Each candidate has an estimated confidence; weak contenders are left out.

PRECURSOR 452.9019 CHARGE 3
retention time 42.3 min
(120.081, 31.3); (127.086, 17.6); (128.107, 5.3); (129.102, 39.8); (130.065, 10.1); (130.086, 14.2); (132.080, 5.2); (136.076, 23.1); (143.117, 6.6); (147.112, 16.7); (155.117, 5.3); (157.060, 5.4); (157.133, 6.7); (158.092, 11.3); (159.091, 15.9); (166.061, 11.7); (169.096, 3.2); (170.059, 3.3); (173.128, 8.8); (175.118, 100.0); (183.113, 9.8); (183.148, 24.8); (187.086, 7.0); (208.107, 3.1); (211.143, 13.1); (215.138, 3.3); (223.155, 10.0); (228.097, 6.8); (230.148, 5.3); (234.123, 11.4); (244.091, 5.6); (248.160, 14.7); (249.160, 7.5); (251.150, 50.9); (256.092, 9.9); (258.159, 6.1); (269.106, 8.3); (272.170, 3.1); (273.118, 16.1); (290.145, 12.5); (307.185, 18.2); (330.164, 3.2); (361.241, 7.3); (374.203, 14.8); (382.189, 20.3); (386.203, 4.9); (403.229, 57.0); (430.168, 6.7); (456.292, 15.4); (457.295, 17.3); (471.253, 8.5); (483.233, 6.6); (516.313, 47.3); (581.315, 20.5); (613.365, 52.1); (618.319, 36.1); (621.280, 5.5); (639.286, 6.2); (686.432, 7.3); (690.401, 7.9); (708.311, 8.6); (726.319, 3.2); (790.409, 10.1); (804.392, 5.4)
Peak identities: [(158.09, "y1-NH3"), (175.12, "y1"), (183.15, "PL-CO internal"), (211.14, "PL internal"), (223.16, "a2"), (251.15, "b2"), (269.11, "HM internal"), (273.12, "y2-NH3"), (290.15, "y2"), (307.19, "y5^2"), (382.19, "b3"), (386.20, "y3-NH3"), (403.23, "y3"), (483.23, "b4"), (516.31, "y4"), (613.37, "y5"), (639.29, "b6-H2O"), (726.32, "b7-H2O")]
Possible peptides:
1. LHMTSSSPLLDR (almost certain)
Modified residues: none | Monoisotopic mass: 1355.6867 Da | Explained intensity: 48% | Bonds covered: 8 of 11 | From protein: Centriole and centriolar satellite protein OFD1 (Ofd1, Q80Z25) | Position in protein: 760-771 | Species: Mus musculus | Stretches of unproven order: L1-H2

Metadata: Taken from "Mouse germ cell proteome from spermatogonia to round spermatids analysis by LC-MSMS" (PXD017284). The sample was prepared from Mus musculus. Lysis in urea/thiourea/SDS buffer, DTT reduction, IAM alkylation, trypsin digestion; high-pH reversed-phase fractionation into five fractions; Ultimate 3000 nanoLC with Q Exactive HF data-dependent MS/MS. Proteolytic enzyme: trypsin. Fragmentation by HCD; spectra measured on Q Exactive HF.